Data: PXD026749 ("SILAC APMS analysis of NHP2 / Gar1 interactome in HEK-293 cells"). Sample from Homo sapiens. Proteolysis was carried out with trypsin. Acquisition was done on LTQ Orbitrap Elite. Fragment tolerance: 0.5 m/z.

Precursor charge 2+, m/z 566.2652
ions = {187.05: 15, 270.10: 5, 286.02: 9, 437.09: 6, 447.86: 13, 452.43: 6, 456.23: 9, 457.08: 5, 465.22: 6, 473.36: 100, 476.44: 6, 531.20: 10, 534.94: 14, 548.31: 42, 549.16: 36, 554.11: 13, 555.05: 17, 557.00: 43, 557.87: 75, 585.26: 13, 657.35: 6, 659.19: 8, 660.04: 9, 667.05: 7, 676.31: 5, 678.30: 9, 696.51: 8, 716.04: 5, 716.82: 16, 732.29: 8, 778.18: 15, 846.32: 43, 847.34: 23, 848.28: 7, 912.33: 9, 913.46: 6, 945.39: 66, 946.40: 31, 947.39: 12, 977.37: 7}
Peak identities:
270.10	y2 +DK(+8.01)
456.23	y3 +W
585.26	y4 +E
732.29	y5 +M(+15.99)
846.32	y6 +N
945.39	y7 +V
473.36	y7(2+)
187.05	b2 +SV
286.02	b3 +V
676.31	b6 +NM(+15.99)E
977.37	b8 +WD
659.19	b6-NH3
557.00	p-H2O(2+)
847.34	y6 M+1
946.40	y7 M+1
First choice: SVVNM(+15.99)EWDK(+8.01) - high
PTMs: oxidation on M5 and a heavy SILAC label on K9
Chemical formula: C42[13C]6H74N10[15N]2O17S
Calculated mass: 1130.5158 Da
Explained intensity: 52%
Bond coverage: 7 of 8
Protein's organism: Homo sapiens
Residues the ladder does not order: S1-V2